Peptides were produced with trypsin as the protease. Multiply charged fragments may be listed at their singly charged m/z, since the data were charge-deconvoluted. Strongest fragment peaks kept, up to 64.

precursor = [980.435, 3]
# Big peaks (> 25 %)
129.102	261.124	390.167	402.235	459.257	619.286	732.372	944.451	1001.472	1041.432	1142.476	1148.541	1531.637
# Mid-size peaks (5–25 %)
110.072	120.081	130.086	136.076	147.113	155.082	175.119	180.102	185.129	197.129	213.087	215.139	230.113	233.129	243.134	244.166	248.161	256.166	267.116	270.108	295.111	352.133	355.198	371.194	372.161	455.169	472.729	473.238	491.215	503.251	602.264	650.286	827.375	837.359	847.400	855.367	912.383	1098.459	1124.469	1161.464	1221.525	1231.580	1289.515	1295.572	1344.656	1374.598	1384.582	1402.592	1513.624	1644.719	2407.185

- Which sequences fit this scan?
  LEQTDMHGETPYEIM[Oxidation]FGPDIC[Carbamidomethyl]GPGTK 99%

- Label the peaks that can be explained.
  147.113 [y1]; 248.161 [y2]; 402.235 [y4]; 459.257 [y5]; 619.286 [y6]; 732.372 [y7]; 847.400 [y8]; 944.451 [y9]; 472.729 [y9^2+]; 1001.472 [y10]; 1148.541 [y11]; 1295.572 [y12]; 243.134 [b2]; 371.194 [b3]; 855.367 [b7]; 912.383 [b8]; 1041.432 [b9]; 1142.476 [b10]; 1402.592 [b12]; 1531.637 [b13]; 1644.719 [b14]; 129.102 [y1-18]; 130.086 [y1-17]; 602.264 [y6-17]; 1231.580 [y12-64]; 1344.656 [y13-64]; 837.359 [b7-18]; 1124.469 [b10-18]; 1221.525 [b11-18]; 1384.582 [b12-18]; 1513.624 [b13-18]; 215.139 [a2]; 827.375 [a7]; 1374.598 [a12]; 155.082 [internal GP]; 213.087 [internal PD]; 230.113 [internal QT]; 233.129 [internal PY-28]; 261.124 [internal PY]; 267.116 [internal M[Oxidation]F-28]; 270.108 [internal GPD]; 295.111 [internal M[Oxidation]F]; 352.133 [internal M[Oxidation]FG]; 390.167 [internal PYE]; 455.169 [internal MHGE]; 491.215 [internal ETPY]; 503.251 [internal PYEI]; 650.286 [internal PYEIM[Oxidation]]; 110.072 [H immonium]; 120.081 [F immonium]; 136.076 [Y immonium]

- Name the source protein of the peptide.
  Calreticulin (LOC118281274, A0A2H1WNA6, Spodoptera frugiperda), residues 117 to 142.

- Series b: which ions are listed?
  b2, b3, b7, b8, b9, b10, b12, b13 and b14.

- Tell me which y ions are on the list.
  y1, y2, y4, y5, y6, y7, y8, y9, y10, y11 and y12.

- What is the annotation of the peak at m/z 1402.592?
  That's b12 at m/z 1402.592, in other words the first 12 residues (LEQTDMHGETPY), charge 1+.